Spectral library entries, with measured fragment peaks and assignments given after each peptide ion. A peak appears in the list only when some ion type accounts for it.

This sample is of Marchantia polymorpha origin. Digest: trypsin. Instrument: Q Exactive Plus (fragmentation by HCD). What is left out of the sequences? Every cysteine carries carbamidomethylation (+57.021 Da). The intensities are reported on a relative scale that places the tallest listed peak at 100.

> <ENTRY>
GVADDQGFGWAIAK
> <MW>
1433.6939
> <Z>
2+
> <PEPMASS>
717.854
        mz    int (%)        Ion
   101.071          5     imm. Q
   120.081          5     imm. F
   129.102        100         a2
   130.086         10     y1-NH3
   147.113         23         y1
   157.097         77         b2
   159.076          4  int AD-CO
   187.071          8     int AD
   200.139          7         a3
   201.123          4     y2-NH3
   218.150         48         y2
   228.134         18         b3
   244.092          9     int DQ
   301.112          6    int DQG
   302.097         15    int ADD
   315.144          6    int GWA
   331.233         22         y3
   343.161          6         b4
   359.118          5    int DDQ
   402.271         29         y4
   430.158          4   int ADDQ
   458.187          5         b5
   588.351          8         y5
   645.371         38         y6
   792.437         20         y7
   849.461         69         y8
   960.493         19     y9-NH3
   977.519         16         y9
  1092.548         22        y10
  1207.572         26        y11
  1278.611         24        y12
ID confidence: 99%

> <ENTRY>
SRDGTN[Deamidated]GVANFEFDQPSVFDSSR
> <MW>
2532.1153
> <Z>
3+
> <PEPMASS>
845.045
        mz    int (%)        Ion
   101.071          8     imm. Q
   120.081         53     imm. F
   175.118          7         y1
   185.091          5     int PS
   186.087          6     int AN
   244.092          6     int DQ
   262.118          5     int NF
   263.102          8     int FD
   277.117         11     int FE
   349.182         18         y3
   391.160         11    int NFE
   447.718         25     y8(2+)
   464.209         11         y4
   487.220          5    b10(2+)
   502.743          7 y9-H2O(2+)
   560.752         16    b11(2+)
   611.277         26         y5
   632.263         12         b6
   689.282          8         b7
   710.347          9         y6
   760.357          8         a8
   788.351         24         b8
   797.377         16         y7
   859.387         20         b9
   876.423          5     y8-H2O
   894.429        100         y8
   973.430         26        b10
  1005.461         13     y9-NH3
  1022.489         12         y9
  1092.510          5        a11
  1120.496         14        b11
  1137.513         17        y10
  1249.541         22        b12
  1284.583         18        y11
  1413.626          7        y12
  1511.639         10        b14
ID confidence: 95%